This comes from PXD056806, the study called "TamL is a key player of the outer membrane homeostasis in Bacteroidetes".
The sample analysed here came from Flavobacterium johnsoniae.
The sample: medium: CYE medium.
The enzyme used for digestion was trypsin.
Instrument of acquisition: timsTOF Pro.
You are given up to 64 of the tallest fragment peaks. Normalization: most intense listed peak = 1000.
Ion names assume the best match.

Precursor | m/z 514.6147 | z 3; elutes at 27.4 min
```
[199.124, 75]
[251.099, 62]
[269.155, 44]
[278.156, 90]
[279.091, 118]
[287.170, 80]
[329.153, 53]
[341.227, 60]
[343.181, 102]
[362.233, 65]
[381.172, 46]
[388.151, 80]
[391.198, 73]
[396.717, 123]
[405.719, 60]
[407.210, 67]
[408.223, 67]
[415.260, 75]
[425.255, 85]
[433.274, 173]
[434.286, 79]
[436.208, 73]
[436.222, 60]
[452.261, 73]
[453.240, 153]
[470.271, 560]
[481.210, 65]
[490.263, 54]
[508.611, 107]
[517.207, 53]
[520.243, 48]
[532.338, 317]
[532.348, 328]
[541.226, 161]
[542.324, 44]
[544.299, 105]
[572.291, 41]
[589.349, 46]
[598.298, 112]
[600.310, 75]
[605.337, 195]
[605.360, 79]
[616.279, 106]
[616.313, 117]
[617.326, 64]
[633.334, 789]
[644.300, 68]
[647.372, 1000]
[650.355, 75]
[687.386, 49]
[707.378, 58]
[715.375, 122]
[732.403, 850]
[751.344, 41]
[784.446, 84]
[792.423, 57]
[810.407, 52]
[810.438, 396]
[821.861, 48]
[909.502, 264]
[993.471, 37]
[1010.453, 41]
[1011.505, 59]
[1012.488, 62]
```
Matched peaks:
* 647.372 = y6
* 732.403 = b6
* 633.334 = b5
* 470.271 = b4
* 810.438 = y7
* 532.348 = y5
* 909.502 = y8
* 605.337 = a5
* 433.274 = y4
* 541.226 = int(YVYD)
* 453.240 = b4-17
* 396.717 = y7-18^2
* 715.375 = b6-17
* 616.313 = b5-17
* 508.611 = parent-18^3
* 287.170 = int(ASK)
* 415.260 = y4-18
* 650.355 = y11^2
* 391.198 = int(NLY)
* 452.261 = b4-18
* 362.233 = y3
* 405.719 = y7^2
* 707.378 = y12^2
* 792.423 = y7-18
* 490.263 = int(NLYV)
* 993.471 = b8-17
Proposed peptide: KNNLYVYDVASKK
Estimated probability: 99%
Intensity explained: 68%
Bond coverage: 9 of 12
Taxon: Flavobacterium johnsoniae